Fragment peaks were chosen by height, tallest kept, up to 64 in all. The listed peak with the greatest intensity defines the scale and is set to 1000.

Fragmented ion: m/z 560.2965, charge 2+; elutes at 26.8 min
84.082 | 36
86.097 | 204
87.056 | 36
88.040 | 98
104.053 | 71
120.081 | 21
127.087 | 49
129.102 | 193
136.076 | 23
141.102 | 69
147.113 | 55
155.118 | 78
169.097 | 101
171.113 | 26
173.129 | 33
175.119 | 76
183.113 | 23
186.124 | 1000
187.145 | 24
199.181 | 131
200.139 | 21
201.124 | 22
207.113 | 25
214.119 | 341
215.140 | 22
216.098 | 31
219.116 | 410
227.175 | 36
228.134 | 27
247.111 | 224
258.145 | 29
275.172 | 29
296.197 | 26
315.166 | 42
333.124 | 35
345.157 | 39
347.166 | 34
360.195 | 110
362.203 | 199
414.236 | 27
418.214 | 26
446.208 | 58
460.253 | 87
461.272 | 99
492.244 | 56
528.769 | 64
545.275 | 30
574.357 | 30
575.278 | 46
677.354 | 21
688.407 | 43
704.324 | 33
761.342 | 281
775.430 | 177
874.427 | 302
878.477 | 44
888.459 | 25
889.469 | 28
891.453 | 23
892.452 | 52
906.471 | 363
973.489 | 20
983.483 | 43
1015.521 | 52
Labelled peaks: 147.113 (y1), 275.172 (y2), 362.203 (y3), 461.272 (y4), 574.357 (y5), 775.430 (y7), 906.471 (y8), 214.119 (b2), 345.157 (b3), 129.102 (y1-H2O), 258.145 (y2-NH3), 888.459 (y8-H2O), 87.056 (a1), 186.124 (a2), 200.139 (int(NI-CO)), 216.098 (int(SQ)), 228.134 (int(NI)), 315.166 (int(SNI)), 333.124 (int(MSN)), 414.236 (int(SNIV)), 446.208 (int(MSNI)), 84.082 (immonium K-NH3), 86.097 (immonium L/I), 104.053 (immonium M), 889.469 (y8-H2O 13C)
Candidate: NVMSNIVSQK
Match confidence: 0.99
Monoisotopic mass: 1118.5754 Da; Matched intensity: 53%; Bonds covered: 7 of 9; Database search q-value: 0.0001; Protein match: Uncharacterized protein (PSYICH_LOCUS1579, A0A9P0CEA1); Organism: Psylliodes chrysocephalus; Precursor neutral mass: 1118.578 Da; Order not shown by the fragments: N1-V2, S4-N5
Probably mixed in: M(+15.99)VLGEDIGDR, 2+, precursor 560.77. Ions: 175.119 (y1), 247.111 (b2), 347.166 (y3), 360.195 (b3), 460.253 (y4), 575.278 (y5), 704.324 (y6), 761.342 (y7), 874.427 (y8), 973.489 (y9)

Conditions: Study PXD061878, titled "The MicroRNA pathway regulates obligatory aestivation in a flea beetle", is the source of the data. The material is from Psylliodes chrysocephalus. Recorded for this sample: material: whole body, adult females (pool of 4). The proteins had been digested by trypsin. Measured on Q Exactive (HCD).